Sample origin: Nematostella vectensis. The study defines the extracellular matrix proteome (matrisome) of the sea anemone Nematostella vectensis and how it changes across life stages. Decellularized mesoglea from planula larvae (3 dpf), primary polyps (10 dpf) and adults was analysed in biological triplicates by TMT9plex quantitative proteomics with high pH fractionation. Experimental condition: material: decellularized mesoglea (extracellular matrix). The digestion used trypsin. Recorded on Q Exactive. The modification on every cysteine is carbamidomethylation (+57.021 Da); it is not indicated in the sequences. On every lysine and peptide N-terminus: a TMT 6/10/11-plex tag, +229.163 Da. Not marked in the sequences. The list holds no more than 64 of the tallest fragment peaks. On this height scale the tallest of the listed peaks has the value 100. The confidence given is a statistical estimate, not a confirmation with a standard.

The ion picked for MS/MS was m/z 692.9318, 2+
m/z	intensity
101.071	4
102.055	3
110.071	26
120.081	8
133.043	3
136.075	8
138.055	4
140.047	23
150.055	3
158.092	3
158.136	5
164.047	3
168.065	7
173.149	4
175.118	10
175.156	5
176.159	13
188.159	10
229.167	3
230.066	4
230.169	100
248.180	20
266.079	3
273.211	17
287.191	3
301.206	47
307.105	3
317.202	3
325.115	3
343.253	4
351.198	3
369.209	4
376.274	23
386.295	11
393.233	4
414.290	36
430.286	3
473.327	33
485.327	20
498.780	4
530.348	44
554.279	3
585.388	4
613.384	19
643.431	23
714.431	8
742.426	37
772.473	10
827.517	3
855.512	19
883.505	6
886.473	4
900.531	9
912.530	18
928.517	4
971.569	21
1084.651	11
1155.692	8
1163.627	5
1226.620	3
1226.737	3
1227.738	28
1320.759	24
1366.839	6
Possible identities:
- AIAQELGPK, firm
Formula: C57[13C]8H111N13[15N]2O17 | Theoretical neutral mass: 1383.8491 Da | Precursor mass error: -0.1 ppm | Cleavages seen: 8 of 8 | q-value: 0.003 | Protein match: RuvB-like helicase (NEMVEDRAFT_v1g186514, A7S760) | Taxon: Nematostella vectensis | Neutral mass: 1383.849 Da
Peak annotations: 101.071: immonium Q | 102.055: immonium E | 230.169: whole tag | 273.211: a1 | 301.206: b1 | 376.274: y1 | 386.295: a2 | 414.290: b2 | 473.327: y2 | 485.327: b3 | 530.348: y3 | 585.388: a4 | 613.384: b4 | 643.431: y4 | 714.431: a5 | 742.426: b5 | 772.473: y5 | 827.517: a6 | 855.512: b6 | 883.505: y6-NH3 | 900.531: y6 | 912.530: b7 | 971.569: y7 | 1084.651: y8